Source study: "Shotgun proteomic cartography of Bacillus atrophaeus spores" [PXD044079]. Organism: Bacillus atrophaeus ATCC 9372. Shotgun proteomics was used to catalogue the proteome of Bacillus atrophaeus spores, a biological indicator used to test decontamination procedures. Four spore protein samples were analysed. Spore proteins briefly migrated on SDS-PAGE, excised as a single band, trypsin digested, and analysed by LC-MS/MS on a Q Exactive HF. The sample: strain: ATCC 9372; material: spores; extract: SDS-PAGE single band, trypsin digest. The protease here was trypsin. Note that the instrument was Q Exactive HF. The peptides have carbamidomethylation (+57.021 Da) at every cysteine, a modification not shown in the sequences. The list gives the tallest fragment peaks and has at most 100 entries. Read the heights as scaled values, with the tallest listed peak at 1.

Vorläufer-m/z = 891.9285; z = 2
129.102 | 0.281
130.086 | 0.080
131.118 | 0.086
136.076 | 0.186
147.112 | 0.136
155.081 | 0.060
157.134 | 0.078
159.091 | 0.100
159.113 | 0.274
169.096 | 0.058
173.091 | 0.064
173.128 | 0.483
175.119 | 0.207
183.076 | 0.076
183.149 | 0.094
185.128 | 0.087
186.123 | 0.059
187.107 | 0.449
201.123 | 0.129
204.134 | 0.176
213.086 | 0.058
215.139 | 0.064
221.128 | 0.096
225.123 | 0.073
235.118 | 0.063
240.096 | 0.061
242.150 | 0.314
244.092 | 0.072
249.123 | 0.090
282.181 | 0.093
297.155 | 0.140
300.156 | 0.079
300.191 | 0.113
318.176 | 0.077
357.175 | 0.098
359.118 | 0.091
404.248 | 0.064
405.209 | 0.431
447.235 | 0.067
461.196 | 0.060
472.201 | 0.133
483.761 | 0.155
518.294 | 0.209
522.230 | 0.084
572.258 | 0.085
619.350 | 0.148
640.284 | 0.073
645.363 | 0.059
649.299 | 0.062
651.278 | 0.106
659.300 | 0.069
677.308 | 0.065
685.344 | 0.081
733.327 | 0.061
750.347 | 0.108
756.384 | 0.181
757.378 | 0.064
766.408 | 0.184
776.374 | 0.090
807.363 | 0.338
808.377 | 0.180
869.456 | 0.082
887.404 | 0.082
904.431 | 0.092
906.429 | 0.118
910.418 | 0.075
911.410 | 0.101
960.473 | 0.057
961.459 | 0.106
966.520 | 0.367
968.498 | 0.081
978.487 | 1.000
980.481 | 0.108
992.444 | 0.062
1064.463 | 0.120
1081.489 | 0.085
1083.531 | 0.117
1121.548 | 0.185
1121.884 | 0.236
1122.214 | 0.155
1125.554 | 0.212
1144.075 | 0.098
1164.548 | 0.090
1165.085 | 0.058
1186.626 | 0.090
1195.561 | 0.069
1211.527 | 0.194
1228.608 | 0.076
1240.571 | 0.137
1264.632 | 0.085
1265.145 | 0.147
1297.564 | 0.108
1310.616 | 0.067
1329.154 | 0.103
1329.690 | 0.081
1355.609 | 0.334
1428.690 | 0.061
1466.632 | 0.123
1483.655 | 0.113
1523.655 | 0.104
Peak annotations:
* 147.112 = y1+ +K
* 204.134 = y2+ +G
* 318.176 = y3+ +N
* 405.209 = y4+ +S
* 518.294 = y5+ +I
* 766.408 = y7+ +FT
* 978.487 = y9+ +PD
* 1125.554 = y10+ +F
* 1240.571 = y11+ +D
* 1355.609 = y12+ +D
* 1483.655 = y13+ +Q
* 187.107 = b2+ +SV
* 300.191 = b3+ +L
* 129.102 = y1-H2O+
* 130.086 = y1-NH3+
* 186.123 = y2-H2O+
* 960.473 = y9-H2O+
* 961.459 = y9-NH3+
* 1466.632 = y13-NH3+
* 733.327 = y13-H2O++
* 169.096 = b2-H2O+
* 282.181 = b3-H2O+
* 159.113 = a2+
* 357.175 = internal LQD
* 359.118 = internal QDD
* 472.201 = internal LQDD
Sequence: SVLQDDFPDFTISNGK [0.99]
PTMs: none
Chemical formula: C79H119N19O28
Calculated monoisotopic mass: 1781.8472 Da
Precursor error: -2.7 ppm
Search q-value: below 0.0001
Protein: Motility protein (BATR1942_10835, A0ABM5LZC2)
Location: 60-75
Taxon: Bacillus atrophaeus
Neutral mass: 1781.842 Da